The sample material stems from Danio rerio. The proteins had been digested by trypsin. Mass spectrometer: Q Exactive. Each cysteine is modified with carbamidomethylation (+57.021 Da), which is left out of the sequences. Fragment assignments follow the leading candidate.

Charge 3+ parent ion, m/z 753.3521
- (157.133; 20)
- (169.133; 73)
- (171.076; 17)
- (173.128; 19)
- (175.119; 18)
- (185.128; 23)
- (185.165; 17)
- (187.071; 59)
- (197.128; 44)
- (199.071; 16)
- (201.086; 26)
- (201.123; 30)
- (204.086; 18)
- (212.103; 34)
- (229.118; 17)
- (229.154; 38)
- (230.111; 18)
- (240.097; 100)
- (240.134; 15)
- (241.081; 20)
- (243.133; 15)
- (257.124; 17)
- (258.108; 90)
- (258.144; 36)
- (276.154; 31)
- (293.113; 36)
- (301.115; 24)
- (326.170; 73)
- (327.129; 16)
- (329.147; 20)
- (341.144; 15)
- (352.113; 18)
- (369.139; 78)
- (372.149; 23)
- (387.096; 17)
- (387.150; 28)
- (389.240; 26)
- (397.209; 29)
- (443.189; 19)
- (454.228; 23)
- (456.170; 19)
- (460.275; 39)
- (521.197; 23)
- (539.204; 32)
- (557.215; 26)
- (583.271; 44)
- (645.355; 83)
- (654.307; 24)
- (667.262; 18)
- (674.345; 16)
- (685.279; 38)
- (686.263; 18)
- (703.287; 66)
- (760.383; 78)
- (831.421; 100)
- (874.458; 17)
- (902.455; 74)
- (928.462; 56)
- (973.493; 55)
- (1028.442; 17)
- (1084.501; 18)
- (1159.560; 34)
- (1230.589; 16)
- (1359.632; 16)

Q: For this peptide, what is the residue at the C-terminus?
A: Lysine (K)

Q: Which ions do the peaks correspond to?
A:
- internal-AI-CO, 157.13
- internal-PV-CO, 169.13
- internal-AI, 185.13
- internal-GE, 187.07
- internal-PV, 197.13
- internal-EA, 201.09
- internal-VE-CO, 201.12
- internal-VE, 229.12
- a2, 230.11
- b2-H2O, 240.10
- b2-NH3, 241.08
- internal-IE, 243.13
- internal-GQA, 257.12
- b2, 258.11
- y2-H2O, 258.14
- y2, 276.15
- internal-DGQ, 301.12
- internal-PVE, 326.17
- internal-AGEA, 329.15
- b3-H2O, 369.14
- internal-ADGQ, 372.15
- b3, 387.15
- y3, 389.24
- internal-PVEA, 397.21
- internal-QPVE, 454.23
- b4-H2O, 456.17
- y4, 460.28
- b5-H2O, 557.22
- internal-PVEAGE, 583.27
- y6, 645.36
- b6-H2O, 685.28
- b6-NH3, 686.26
- b6, 703.29
- y7, 760.38
- y8, 831.42
- y9, 902.46
- y10, 973.49
- b9, 1028.44
- y12, 1159.56
- y13, 1230.59
- y14, 1359.63

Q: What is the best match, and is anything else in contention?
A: EQESTQPVEAGEAAADGQAIEK (prob. 99%)

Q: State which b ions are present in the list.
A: b2, b3, b6 and b9.